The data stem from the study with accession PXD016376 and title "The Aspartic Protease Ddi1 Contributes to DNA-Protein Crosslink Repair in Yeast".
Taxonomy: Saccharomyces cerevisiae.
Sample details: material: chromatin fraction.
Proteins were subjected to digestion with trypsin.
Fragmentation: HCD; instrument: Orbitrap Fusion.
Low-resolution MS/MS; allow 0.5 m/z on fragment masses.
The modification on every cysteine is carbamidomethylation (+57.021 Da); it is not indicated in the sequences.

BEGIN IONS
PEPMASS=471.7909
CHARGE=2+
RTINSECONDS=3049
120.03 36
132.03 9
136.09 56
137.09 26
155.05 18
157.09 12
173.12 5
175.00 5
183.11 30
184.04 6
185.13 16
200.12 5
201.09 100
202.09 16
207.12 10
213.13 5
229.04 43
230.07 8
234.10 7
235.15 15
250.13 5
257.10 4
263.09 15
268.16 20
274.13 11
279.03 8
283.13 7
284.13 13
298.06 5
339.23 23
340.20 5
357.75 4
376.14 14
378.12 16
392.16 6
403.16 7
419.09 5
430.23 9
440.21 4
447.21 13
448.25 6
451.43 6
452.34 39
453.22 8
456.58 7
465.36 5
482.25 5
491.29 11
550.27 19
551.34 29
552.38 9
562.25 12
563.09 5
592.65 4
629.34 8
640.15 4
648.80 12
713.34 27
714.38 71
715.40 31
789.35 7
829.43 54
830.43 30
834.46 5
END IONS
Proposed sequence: LDYVLALK(+8.01)
Estimated probability: 0.99
Modified residues: a heavy SILAC label on K8 | Formula: C39[13C]6H75N7[15N]2O12 | Theoretical neutral mass: 941.5677 Da | Error: -0.5 ppm | Share of listed intensity explained: 54% | Backbone bonds with an ion: 7 of 7 | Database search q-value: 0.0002 | Observed mass: 941.567 Da | Stretches of unproven order: none
Identified fragments:
136.09  imm. Y
155.05  y1
201.09  a2
229.04  b2
250.13  y2-H2O
268.16  y2
339.23  y3
357.75  y6 2+
392.16  b3
452.34  y4
453.22  y4 isotope
491.29  b4
551.34  y5
552.38  y5 isotope
714.38  y6
715.40  y6 isotope
829.43  y7
830.43  y7 isotope